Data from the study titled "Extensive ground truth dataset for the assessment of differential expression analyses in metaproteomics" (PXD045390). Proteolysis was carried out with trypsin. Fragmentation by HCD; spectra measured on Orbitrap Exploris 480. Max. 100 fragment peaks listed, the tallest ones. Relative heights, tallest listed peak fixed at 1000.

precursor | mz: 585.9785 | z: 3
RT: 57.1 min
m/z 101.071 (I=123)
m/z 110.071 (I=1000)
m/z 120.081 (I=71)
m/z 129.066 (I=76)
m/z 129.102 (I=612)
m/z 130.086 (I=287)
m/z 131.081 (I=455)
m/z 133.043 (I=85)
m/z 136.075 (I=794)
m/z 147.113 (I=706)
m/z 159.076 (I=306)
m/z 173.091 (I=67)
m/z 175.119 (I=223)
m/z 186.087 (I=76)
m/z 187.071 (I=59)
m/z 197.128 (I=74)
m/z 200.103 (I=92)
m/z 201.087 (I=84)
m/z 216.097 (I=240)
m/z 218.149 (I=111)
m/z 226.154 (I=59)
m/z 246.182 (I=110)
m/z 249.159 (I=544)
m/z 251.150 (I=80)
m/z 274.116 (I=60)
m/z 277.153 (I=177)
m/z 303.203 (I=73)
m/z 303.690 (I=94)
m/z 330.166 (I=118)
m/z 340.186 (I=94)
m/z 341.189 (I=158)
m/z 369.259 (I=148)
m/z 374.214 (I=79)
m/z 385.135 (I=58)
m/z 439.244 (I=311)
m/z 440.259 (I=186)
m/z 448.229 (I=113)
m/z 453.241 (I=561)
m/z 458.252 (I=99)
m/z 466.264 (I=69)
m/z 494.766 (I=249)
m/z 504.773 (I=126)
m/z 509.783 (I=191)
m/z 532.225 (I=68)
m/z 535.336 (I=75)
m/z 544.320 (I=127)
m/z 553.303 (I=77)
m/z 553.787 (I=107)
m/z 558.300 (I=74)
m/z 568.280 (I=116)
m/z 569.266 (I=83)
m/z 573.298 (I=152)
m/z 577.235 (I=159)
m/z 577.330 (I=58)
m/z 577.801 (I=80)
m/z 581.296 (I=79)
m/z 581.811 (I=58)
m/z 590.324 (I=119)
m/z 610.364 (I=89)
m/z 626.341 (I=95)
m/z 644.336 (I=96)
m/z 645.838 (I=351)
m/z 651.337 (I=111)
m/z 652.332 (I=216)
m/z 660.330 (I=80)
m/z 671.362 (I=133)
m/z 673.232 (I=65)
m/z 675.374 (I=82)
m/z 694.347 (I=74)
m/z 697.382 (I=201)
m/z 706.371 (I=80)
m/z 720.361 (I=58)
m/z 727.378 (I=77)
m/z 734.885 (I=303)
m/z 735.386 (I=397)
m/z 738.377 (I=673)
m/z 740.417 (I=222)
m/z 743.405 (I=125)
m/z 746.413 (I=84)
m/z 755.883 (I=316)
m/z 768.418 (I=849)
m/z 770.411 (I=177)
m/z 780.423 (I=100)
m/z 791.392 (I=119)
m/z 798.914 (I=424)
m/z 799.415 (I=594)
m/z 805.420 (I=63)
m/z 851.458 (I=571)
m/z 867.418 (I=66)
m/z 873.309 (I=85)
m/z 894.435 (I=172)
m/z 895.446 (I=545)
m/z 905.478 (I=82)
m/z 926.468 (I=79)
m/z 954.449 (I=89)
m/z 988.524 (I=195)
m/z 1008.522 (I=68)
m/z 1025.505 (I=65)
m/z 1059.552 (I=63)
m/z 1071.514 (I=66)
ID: RVLPC(cam)AAHLSGQYGVK
Estimated confidence: 0.90
Modified residues: carbamidomethylation on C5
Chemical formula: C77H126N24O21S
Calculated monoisotopic mass: 1754.9250 Da
Precursor error: -6.4 ppm
Bonds covered: 12 of 15
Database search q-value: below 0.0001
Measured neutral mass: 1754.914 Da
What each peak is: imm. H (110.071) | b7 (768.418) | imm. Y (136.075) | y1 (147.113) | y7 (738.377) | y1-H2O (129.102) | y8 (851.458) | b8²⁺ (453.241) | b12²⁺ (645.838) | b14²⁺ (755.883) | y1-NH3 (130.086) | y9²⁺ (494.766) | b6 (697.382) | y9 (988.524) | b9²⁺ (509.783) | b11-NH3²⁺ (573.298) | b3 (369.259) | imm. Q (101.071) | y6 (651.337) | y2 (246.182) | b5 (626.341) | b6-H2O²⁺ (340.186) | imm. C(cam) (133.043) | b8 (905.478) | internal HL (251.150) | b13²⁺ (727.378) | b10²⁺ (553.303) | internal GQ (186.087) | y13²⁺ (694.347) | y3 (303.203) | y4 (466.264) | y10 (1059.552) | b15²⁺ (805.420) | y7-H2O (720.361) | b11²⁺ (581.811)